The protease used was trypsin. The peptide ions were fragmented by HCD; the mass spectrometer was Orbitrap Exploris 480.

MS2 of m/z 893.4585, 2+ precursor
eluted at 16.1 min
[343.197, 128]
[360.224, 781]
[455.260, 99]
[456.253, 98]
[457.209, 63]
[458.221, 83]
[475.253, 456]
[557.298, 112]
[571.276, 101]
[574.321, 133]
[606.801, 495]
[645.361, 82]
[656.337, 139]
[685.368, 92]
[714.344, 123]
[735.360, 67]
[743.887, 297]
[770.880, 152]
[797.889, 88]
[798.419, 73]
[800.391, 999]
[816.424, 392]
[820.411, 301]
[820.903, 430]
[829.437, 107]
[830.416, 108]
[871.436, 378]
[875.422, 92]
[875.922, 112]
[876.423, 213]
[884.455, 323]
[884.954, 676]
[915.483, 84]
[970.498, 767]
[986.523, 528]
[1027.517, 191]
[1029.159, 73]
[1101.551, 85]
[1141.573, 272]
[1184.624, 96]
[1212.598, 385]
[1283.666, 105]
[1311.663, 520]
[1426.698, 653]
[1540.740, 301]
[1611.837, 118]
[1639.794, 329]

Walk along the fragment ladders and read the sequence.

Precursor: m/z 893.4585; charge: 2+; neutral mass: 1784.902 Da.

y series from the C-terminal end, starting value H2O + H+ (19.018):
y? 360.224: +341.206 = an open gap
y? 475.253: +115.029 = D
y? 574.321: +99.068 = V
y? 645.361: +71.040 = A
y? 816.424: +171.063 = a gap, perhaps G + N
y? 915.483: +99.059 = V
y? 986.523: +71.040 = A
y? 1101.551: +115.028 = D
Taking the last y ion from MH+ leaves 684.36 = an open gap

b-ion ladder, read starting at the N-terminus, from a single proton (1.007):
b? 456.253: +455.246 = an open gap
b? 557.298: +101.045 = T
b? 685.368: +128.070 = Q
b? 800.391: +115.023 = D
b? 871.436: +71.045 = A
b? 970.498: +99.062 = V
b? 1027.517: +57.019 = G
b? 1141.573: +114.056 = N
b? 1212.598: +71.025 = A
b? 1311.663: +99.065 = V
b? 1426.698: +115.035 = D
b? 1540.740: +114.042 = N
b? 1639.794: +99.054 = V
Interval from the last b ion to the full peptide (MH+ less H2O): 128.11 = K

Combined: [gap 455.246]TQDAVGNAVDNVK. These steps give only the mass of each gap.

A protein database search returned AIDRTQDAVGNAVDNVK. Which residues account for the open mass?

Gap 455.246 -> AIDR (455.249)
Whole peptide: calculated 1784.902 Da, measured 1784.902.

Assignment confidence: 99%
Ion assignments: y3-NH3 = 343.197, y3 = 360.224, b4 = 456.253, y4-NH3 = 458.221, y4 = 475.253, b5 = 557.298, b11++ = 571.276, y5 = 574.321, b12++ = 606.801, y6 = 645.361, b13++ = 656.337, b6 = 685.368, y14-NH3++ = 735.360, y14++ = 743.887, b15++ = 770.880, y8-H2O = 798.419, b7 = 800.391, y8 = 816.424, b16++ = 820.411, b8 = 871.436, prec-H2O++ = 884.455, prec-NH3++ = 884.954, y9 = 915.483, b9 = 970.498, y10 = 986.523, b10 = 1027.517, y11 = 1101.551, b11 = 1141.573, b12 = 1212.598, a13 = 1283.666, b13 = 1311.663, b14 = 1426.698, b15 = 1540.740, b16 = 1639.794